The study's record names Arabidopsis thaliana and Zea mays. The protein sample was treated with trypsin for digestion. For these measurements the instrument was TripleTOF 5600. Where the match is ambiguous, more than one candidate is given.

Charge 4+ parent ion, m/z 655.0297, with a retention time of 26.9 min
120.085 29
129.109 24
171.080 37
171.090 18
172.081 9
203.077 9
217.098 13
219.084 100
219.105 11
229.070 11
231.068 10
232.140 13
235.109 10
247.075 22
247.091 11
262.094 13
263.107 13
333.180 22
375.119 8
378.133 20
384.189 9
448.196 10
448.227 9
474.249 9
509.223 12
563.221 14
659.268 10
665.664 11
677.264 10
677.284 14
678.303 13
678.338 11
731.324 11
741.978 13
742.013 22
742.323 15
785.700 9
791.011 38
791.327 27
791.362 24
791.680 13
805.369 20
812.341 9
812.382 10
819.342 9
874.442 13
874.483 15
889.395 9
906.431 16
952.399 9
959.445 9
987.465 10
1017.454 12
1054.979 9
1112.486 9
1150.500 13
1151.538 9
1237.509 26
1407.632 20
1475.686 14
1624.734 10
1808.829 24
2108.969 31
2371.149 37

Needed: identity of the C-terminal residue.
K, lysine.

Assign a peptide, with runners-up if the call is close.
  DMFDDANGKSEGLSDETKNDDGEK [99%]

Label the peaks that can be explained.
- 219.084: a2
- 229.070: b2-18
- 235.109: internal-FD-28
- 247.075: b2
- 263.107: internal-FD
- 333.180: y3
- 378.133: internal-FDD
- 448.196: y4
- 509.223: y9-18^2
- 563.221: y5
- 659.268: y6-18
- 677.264: y6
- 741.978: y21^3
- 742.323: y21^3+i
- 791.011: y22^3
- 805.369: y7
- 812.341: y15^2
- 889.395: y8-17
- 906.431: y8
- 1017.454: y9-18
- 1054.979: y20^2
- 1112.486: y21^2
- 1150.500: y10
- 1237.509: y11
- 1407.632: y13
- 1808.829: y17
- 2108.969: y20

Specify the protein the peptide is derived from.
Putative methyltransferase PMT26 (Zm00014a_027506, A0A3L6DK46, Zea mays), residues 133 to 156; number of other genes with the same peptide: 3.

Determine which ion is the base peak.
The ion at m/z 219.084 is a2, corresponding to the first 2 residues (DM), charge 1+, minus CO.

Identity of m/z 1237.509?
m/z 1237.509 corresponds to y11, i.e. the last 11 residues (SDETKNDDGEK), charge 1+.